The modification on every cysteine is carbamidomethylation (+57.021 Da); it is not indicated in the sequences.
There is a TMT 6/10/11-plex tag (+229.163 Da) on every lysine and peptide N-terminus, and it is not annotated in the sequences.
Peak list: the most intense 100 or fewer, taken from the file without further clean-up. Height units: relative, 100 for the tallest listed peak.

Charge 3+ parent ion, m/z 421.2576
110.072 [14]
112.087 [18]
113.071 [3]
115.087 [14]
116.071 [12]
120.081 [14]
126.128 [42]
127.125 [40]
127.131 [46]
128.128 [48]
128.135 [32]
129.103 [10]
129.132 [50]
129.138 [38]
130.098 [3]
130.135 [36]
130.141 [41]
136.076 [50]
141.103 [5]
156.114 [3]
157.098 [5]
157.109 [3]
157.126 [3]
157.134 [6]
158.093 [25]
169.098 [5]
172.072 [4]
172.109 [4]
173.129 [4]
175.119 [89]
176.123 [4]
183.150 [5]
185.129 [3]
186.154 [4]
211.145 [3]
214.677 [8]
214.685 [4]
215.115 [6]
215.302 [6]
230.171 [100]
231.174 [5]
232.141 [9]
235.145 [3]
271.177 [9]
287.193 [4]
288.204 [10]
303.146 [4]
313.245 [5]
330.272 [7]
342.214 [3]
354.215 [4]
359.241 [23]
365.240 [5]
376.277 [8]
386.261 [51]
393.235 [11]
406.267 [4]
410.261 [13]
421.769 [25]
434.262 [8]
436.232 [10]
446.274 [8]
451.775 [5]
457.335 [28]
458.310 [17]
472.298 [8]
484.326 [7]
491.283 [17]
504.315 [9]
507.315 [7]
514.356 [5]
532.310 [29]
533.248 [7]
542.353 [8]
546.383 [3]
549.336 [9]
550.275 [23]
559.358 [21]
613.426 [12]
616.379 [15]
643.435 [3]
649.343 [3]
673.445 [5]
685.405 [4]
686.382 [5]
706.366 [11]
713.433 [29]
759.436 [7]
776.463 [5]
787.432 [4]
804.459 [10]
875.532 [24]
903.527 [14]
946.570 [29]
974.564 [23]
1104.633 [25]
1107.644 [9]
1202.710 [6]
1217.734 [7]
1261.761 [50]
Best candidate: YRPGTVALR 0.99
Modifications: only the fixed ones
Molecular formula: C54[13C]4H97N16[15N]O14
Calculated mass: 1260.7505 Da
Error: +0.3 ppm
Share of listed intensity explained: 66%
Bonds covered: 8 of 8
Measured neutral mass: 1260.751 Da
Stretches of unproven order: none
Ions assigned:
- R-NH3 immonium, 112.09
- tag reporter, 126.13
- tag reporter, 127.13
- tag reporter, 127.13
- tag reporter, 128.13
- tag reporter, 128.14
- tag reporter, 129.13
- tag reporter, 129.14
- tag reporter, 130.14
- tag reporter, 130.14
- Y immonium, 136.08
- y(1)-H2O, 157.11
- y(1)-NH3, 158.09
- y(1), 175.12
- y(1) iso1, 176.12
- tag ion, 230.17
- tag ion iso1, 231.17
- y(2)-NH3, 271.18
- y(2), 288.20
- y(3)-NH3, 342.21
- y(3), 359.24
- a(1), 365.24
- b(1), 393.24
- y(4), 458.31
- b(2)-NH3, 532.31
- b(2), 549.34
- y(5), 559.36
- y(6), 616.38
- b(4)-H2O, 685.41
- b(4)-NH3, 686.38
- y(7), 713.43
- a(5), 776.46
- b(5)-NH3, 787.43
- b(5), 804.46
- a(6), 875.53
- b(6), 903.53
- a(7), 946.57
- b(7), 974.56
- parent, 1261.76

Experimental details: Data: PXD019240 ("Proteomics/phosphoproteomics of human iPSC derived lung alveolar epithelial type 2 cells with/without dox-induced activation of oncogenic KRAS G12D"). In terms of species, the sample is from Homo sapiens. Recorded for this sample: strain: iPSC line with NKX2-1 GFP and SFTPC tdTomato reporters; material: iPSC-derived alveolar epithelial type 2 cells; genotype: doxycycline-inducible KRAS G12D in AAVS1; extract: whole proteome; tmt mix: doxycycline vs vehicle. Digestion was done with trypsin. Source instrument: Q Exactive HF-X. Charge deconvolution was applied to those fragments whose charge was readable.